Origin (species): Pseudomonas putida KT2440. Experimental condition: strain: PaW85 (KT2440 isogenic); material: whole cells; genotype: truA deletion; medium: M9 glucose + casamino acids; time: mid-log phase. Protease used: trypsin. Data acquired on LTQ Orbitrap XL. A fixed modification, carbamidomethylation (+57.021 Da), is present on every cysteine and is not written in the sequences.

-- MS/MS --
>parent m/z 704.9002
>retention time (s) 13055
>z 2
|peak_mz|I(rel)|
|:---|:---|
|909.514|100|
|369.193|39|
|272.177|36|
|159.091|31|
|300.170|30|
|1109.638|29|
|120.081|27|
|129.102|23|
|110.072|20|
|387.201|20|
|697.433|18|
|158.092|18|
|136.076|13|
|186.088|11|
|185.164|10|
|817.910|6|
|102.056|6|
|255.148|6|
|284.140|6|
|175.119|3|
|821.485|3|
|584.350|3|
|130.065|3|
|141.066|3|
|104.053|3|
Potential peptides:
1) WLSIPDIGPLAAR (0.99)
Elemental formula: C66H105N17O17
Monoisotopic mass: 1407.7874 Da
Explained intensity: 70%
Protein: Uncharacterized protein (PP_3150, Q88I51)
Residues: 290-302
Protein's organism: Pseudomonas putida
Measured neutral mass: 1407.786 Da
Residues the ladder does not order: W1-L2, P5-D6, G8-A12
Marked peaks: [(158.092, "y1-17"), (159.091, "W immonium"), (175.119, "y1"), (272.177, "a2"), (300.170, "b2"), (369.193, "b3-18"), (387.201, "b3"), (584.350, "y6"), (697.433, "y7"), (909.514, "y9"), (1109.638, "y11")]